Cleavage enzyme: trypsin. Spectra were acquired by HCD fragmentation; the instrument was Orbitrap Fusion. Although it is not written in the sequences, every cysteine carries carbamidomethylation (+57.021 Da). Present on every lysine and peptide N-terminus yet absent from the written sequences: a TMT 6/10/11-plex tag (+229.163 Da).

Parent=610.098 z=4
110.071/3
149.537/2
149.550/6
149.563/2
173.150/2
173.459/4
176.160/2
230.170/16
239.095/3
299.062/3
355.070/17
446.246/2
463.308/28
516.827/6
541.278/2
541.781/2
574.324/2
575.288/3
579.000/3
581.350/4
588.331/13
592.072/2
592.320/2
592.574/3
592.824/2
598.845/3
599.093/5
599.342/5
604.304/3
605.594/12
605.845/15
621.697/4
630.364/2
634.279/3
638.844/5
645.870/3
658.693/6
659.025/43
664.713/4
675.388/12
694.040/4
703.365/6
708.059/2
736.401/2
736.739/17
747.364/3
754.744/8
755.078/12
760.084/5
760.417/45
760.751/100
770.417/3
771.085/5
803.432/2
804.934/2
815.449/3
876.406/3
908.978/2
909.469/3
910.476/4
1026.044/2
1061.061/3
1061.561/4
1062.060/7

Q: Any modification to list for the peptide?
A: No, none to report.

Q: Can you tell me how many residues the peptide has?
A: Its length is 13 residues.

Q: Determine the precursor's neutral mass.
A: Subtract 1.00728 from the m/z and multiply the result by 4: 2436.363 Da.

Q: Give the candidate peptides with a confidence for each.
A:
- SEENTKEEKPDSK (99%)

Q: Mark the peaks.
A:
y2 463.308
y4 675.388
y5++ 516.827
y6++ 581.350
y7++ 645.870
y10+++ 621.697
y11+++ 664.713
b2 446.246
b3 575.288
b6++ 574.324
b7++ 638.844
b8++ 703.365
b9+++ 588.331
b11+++ 659.025
prec-H2O++++ 605.594
prec-NH3++++ 605.845
intact tag 230.170

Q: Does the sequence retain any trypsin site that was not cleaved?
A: Cleavage was missed after K6, for a total of 1.